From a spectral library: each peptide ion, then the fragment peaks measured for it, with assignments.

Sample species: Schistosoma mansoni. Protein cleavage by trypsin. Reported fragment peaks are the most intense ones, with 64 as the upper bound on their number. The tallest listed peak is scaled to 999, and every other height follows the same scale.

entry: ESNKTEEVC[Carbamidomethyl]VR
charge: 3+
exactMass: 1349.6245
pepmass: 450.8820
mz_array: [102.055, 115.087, 126.055, 129.102, 130.050, 133.043, 143.081, 143.118, 158.092, 169.097, 171.076, 171.113, 175.119, 183.113, 197.129, 198.433, 199.071, 209.092, 226.118, 232.111, 241.082, 242.150, 257.160, 260.105, 274.187, 285.192, 295.104, 313.115, 313.186, 343.161, 388.230, 417.191, 424.182, 427.229, 434.218, 441.209, 480.220, 506.235, 507.224, 516.259, 517.273, 524.245, 525.233, 533.285, 542.256, 552.241, 588.309, 618.253, 644.320, 653.289, 654.281, 659.347, 662.329, 671.299, 730.383, 755.346, 764.315, 773.359, 782.332, 791.372, 800.343, 801.419, 874.411, 892.416]
intensity_array: [336, 60, 69, 188, 78, 75, 79, 206, 35, 27, 72, 272, 265, 34, 33, 53, 42, 30, 110, 84, 25, 136, 45, 59, 159, 16, 16, 25, 20, 19, 130, 82, 102, 51, 999, 64, 55, 74, 42, 16, 214, 111, 57, 504, 128, 22, 330, 18, 118, 39, 19, 364, 311, 137, 687, 76, 18, 46, 37, 141, 101, 245, 24, 167]
ann: ["a1", null, null, null, null, "immonium C(cam)", null, null, "y1-NH3", null, null, null, "y1", null, null, null, "b2-H2O", null, null, "internal VC[Carbamidomethyl]-CO", null, null, "y2-NH3", "internal VC[Carbamidomethyl]", "y2", null, null, "b3-H2O", null, null, null, "y3-NH3", null, null, "y3", "b4-H2O", null, null, null, "y4-NH3", null, null, null, "y4", "b5-H2O", null, null, null, "y5-H2O", null, null, null, "y5", "b6-H2O", null, null, null, "y6-H2O", null, "y6", "b7-H2O", null, "y7-H2O", "y7"]
Assignment confidence: 0.99

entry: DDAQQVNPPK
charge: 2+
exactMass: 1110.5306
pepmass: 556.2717
mz_array: [84.045, 84.081, 86.097, 87.056, 88.040, 101.071, 102.055, 110.071, 112.087, 120.081, 129.102, 130.086, 136.076, 147.113, 149.023, 166.061, 169.133, 175.119, 177.135, 183.149, 185.055, 195.089, 197.128, 200.102, 203.066, 211.144, 215.139, 219.113, 226.118, 226.154, 231.061, 240.097, 244.165, 246.181, 259.123, 261.155, 283.143, 302.096, 310.212, 311.139, 312.167, 315.175, 317.175, 321.155, 341.218, 357.249, 438.234, 455.261, 456.317, 539.259, 552.251, 554.329, 637.340, 650.372, 665.344, 682.387, 747.422, 792.423, 793.421, 823.419, 913.637, 966.445, 1111.765, 1112.553]
intensity_array: [205, 507, 463, 118, 121, 156, 107, 578, 56, 111, 668, 256, 391, 412, 119, 64, 56, 324, 57, 65, 191, 87, 167, 97, 167, 107, 82, 58, 88, 58, 368, 55, 371, 186, 77, 73, 84, 94, 204, 90, 109, 72, 174, 135, 999, 87, 89, 157, 70, 59, 126, 61, 98, 94, 193, 109, 209, 58, 66, 110, 118, 65, 132, 54]
ann: ["immonium Q-NH3", "immonium K-NH3", null, "immonium N", "a1", "immonium Q", null, null, null, null, "y1-H2O", "y1-NH3", null, "y1", null, null, null, null, null, null, null, null, null, null, "a2", null, null, null, null, "y2-H2O", "b2", null, "y2", null, null, null, null, "b3", null, null, null, null, null, null, "y3", null, "y4-NH3", "y4", null, null, null, "y5", null, null, null, "y6", null, null, "y7-NH3", null, null, null, null, null]
Assignment confidence: 0.99

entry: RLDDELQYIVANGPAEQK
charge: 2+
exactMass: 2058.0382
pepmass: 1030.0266
mz_array: [147.113, 169.097, 173.128, 175.119, 183.112, 197.128, 201.123, 215.139, 226.119, 240.133, 257.161, 258.144, 275.170, 288.202, 298.139, 355.161, 369.175, 385.217, 386.208, 404.213, 483.217, 500.246, 572.304, 629.326, 726.341, 743.365, 814.411, 850.372, 870.425, 913.467, 1005.499, 1006.501, 1021.503, 1032.548, 1033.498, 1034.497, 1118.588, 1119.578, 1135.585, 1146.582, 1147.584, 1161.552, 1202.585, 1217.643, 1218.663, 1219.648, 1245.640, 1246.645, 1262.592, 1317.681, 1319.715, 1430.725, 1431.721, 1433.692, 1460.750, 1466.697, 1488.741, 1488.780, 1489.765, 1490.715, 1628.790, 1629.837, 1757.860, 1785.870]
intensity_array: [370, 216, 94, 537, 141, 113, 182, 104, 116, 215, 238, 274, 193, 98, 238, 149, 98, 332, 283, 112, 102, 847, 410, 621, 150, 276, 259, 103, 479, 97, 103, 311, 115, 130, 234, 621, 245, 406, 96, 384, 863, 106, 99, 304, 401, 256, 195, 664, 101, 646, 254, 96, 999, 186, 190, 101, 189, 155, 352, 96, 123, 154, 99, 206]
ann: ["y1", null, null, null, null, null, null, null, "internal GPA", null, "y2-H2O", "y2-NH3", "y2", null, "internal PAE", "internal GPAE", null, "b3", "y3-H2O", "y3", "b4-NH3", "b4", "y5", "y6", "y7-NH3", "y7", "y8", null, "b7", "y9", "a8", null, "p-NH3++", null, "b8", null, "a9", null, null, "b9", null, null, null, "a10", null, null, "b10", null, null, "y12", null, "b12", null, null, null, null, null, null, null, null, null, null, null, null]
Assignment confidence: 0.99

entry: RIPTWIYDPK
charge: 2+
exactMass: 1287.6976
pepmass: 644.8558
mz_array: [101.071, 101.108, 102.055, 104.053, 110.072, 112.087, 115.087, 120.081, 129.066, 129.102, 130.086, 136.076, 147.113, 158.093, 169.133, 173.092, 175.119, 181.097, 183.113, 185.129, 185.165, 199.108, 226.083, 226.155, 229.119, 234.145, 240.098, 244.166, 260.198, 285.134, 311.171, 339.166, 360.199, 387.151, 397.801, 397.833, 397.859, 398.219, 424.258, 446.237, 452.251, 455.260, 486.293, 489.242, 513.733, 594.341, 595.308, 652.305, 654.375, 739.460, 767.332, 767.457, 778.387, 818.478, 838.369, 902.527, 930.517, 947.542, 951.457, 973.556, 1028.524, 1045.546, 1209.592, 1244.419]
intensity_array: [67, 21, 30, 18, 155, 17, 21, 130, 24, 226, 78, 117, 140, 21, 19, 24, 104, 20, 16, 16, 37, 17, 16, 122, 17, 44, 148, 534, 18, 21, 73, 160, 42, 17, 26, 24, 19, 67, 18, 23, 24, 17, 48, 20, 15, 19, 45, 181, 68, 24, 137, 37, 24, 28, 327, 26, 33, 19, 116, 103, 69, 999, 20, 19]
ann: [null, "immonium K", null, null, null, "immonium R-NH3", null, null, null, "y1-H2O", "y1-NH3", "immonium Y", "y1", null, null, null, null, "internal PT-H2O", null, null, null, "internal PT", null, "y2-H2O", null, null, null, "y2", null, null, null, null, null, null, null, null, null, null, null, null, null, null, null, null, null, null, null, null, "b5", "a6", null, "b6", null, null, null, "a7", "b7", null, null, null, "b8-NH3", "b8", null, null]
Assignment confidence: 0.99